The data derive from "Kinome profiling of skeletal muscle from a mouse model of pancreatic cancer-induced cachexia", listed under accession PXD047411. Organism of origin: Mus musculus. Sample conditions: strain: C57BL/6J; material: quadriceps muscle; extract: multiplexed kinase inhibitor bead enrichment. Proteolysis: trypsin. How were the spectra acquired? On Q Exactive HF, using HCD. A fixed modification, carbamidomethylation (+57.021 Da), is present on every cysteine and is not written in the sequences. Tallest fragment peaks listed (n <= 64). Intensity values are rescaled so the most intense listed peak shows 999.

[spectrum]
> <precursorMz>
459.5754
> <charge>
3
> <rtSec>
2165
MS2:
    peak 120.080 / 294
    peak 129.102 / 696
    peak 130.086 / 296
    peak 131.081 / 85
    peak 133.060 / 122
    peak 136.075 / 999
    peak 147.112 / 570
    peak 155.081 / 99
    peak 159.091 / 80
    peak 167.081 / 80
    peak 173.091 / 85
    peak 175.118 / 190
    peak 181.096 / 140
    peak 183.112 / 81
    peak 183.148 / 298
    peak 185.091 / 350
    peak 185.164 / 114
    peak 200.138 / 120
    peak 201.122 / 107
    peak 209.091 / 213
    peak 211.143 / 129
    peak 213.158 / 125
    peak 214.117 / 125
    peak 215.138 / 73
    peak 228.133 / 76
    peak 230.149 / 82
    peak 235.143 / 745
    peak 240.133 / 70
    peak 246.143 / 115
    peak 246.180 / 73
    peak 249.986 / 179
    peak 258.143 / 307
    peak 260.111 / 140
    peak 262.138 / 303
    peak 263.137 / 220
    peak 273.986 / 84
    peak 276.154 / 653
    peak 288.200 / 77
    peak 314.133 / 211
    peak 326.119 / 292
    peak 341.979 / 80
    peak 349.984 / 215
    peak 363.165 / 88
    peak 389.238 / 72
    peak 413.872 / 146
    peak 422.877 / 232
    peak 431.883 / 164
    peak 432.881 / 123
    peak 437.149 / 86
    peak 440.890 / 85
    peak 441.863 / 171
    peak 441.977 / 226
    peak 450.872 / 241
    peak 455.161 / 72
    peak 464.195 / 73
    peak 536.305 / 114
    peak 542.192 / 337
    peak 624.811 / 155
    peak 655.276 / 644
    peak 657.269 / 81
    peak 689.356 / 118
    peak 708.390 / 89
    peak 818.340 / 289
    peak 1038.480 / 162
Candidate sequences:
  KPLNID[Dehydrated]HLSDDK | 35%
  KTKQNDICIEK | 15%
  another sequence or form | 50%
The evidence is split between these peptides.
Fragment matches under the best match:
147.112  y1
262.138  y2
464.195  y4
1038.480  y9
624.811  y11^2+
129.102  y1-H2O
130.086  y1-NH3